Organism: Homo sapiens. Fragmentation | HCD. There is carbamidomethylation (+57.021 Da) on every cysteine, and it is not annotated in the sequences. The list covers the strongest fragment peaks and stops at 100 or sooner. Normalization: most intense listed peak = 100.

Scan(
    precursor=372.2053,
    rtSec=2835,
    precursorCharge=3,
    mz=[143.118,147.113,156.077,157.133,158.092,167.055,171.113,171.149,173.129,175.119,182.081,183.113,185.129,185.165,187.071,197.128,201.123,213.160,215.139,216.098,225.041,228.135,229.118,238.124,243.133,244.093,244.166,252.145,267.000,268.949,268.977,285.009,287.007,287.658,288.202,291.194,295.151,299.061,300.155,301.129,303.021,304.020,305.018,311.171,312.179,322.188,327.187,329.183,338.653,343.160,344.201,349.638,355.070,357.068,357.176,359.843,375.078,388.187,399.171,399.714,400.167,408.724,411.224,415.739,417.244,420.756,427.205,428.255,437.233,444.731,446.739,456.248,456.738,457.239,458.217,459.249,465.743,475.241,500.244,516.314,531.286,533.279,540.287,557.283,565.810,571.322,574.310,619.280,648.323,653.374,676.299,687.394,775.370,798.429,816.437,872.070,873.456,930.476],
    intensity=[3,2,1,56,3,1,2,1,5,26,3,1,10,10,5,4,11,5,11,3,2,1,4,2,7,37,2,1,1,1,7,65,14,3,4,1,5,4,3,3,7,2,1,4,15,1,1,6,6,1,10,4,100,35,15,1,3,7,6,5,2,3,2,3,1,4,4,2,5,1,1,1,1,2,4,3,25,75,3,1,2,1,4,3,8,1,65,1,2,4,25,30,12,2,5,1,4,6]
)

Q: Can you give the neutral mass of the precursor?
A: 1113.594 Da. Working: subtract the proton mass 1.00728 from the m/z, then multiply by 3.

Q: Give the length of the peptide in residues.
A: Residue count: 10.

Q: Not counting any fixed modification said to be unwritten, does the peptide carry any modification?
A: Negative.

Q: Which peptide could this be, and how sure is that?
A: ALGGELVYHR
P(correct): 0.99
Also possible: none

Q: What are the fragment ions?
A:
| m/z | ion |
|---|---|
| 143.118 | int LG-CO |
| 157.133 | a2 |
| 158.092 | y1-NH3 |
| 171.113 | int LG |
| 175.119 | y1 |
| 185.129 | b2 |
| 185.165 | int LV-CO |
| 187.071 | int GE |
| 213.160 | int LV |
| 215.139 | int EL-CO |
| 228.135 | int LGG |
| 238.124 | y3^2 |
| 243.133 | int EL |
| 244.093 | int GGE |
| 287.658 | y4^2 |
| 295.151 | y2-NH3 |
| 300.155 | int GEL |
| 301.129 | int YH |
| 312.179 | y2 |
| 344.201 | y5^2 |
| 357.176 | int LGGE |
| 399.714 | y6-H2O^2 |
| 408.724 | y6^2 |
| 437.233 | y7^2 |
| 456.738 | y8-H2O^2 |
| 458.217 | y3-NH3 |
| 465.743 | y8^2 |
| 475.241 | y3 |
| 557.283 | y4-NH3 |
| 574.310 | y4 |
| 687.394 | y5 |
| 798.429 | y6-H2O |
| 816.437 | y6 |
| 873.456 | y7 |
| 930.476 | y8 |

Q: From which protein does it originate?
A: Mitochondrial import receptor subunit TOM40 homolog (TOMM40, O96008), residues 230 to 239.